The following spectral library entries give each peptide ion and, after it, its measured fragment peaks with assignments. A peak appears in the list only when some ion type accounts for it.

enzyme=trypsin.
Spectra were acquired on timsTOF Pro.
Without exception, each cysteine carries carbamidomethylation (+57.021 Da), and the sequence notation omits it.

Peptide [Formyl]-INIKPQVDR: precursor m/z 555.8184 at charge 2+
228.132 2 a2
250.134 2 y4-H2O(2+)
256.130 17 b2
307.664 3 y5(2+)
325.189 9 internal-PQV
479.294 2 b4-H2O
500.255 5 y4-NH3
517.270 6 y4
546.813 2 p-H2O(2+)
547.313 3 p-NH3(2+)
597.302 3 y5-NH3
614.325 100 y5
725.391 5 y6-NH3
742.415 18 y6
855.510 12 y7
969.561 6 y8
Probability: 0.85

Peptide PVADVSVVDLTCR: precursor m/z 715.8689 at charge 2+
268.168 73 b3
355.195 24 a4
383.195 78 b4
436.198 36 y3
454.269 33 a5
464.245 22 b5-H2O
482.263 49 b5
549.275 24 y4
569.297 44 b6
650.353 20 b7-H2O
664.317 37 y5
668.360 22 b7
763.365 100 y6
767.433 26 b8
862.447 51 y7
949.473 54 y8
1048.537 31 y9
1163.573 42 y10
1234.598 60 y11
Probability: 0.99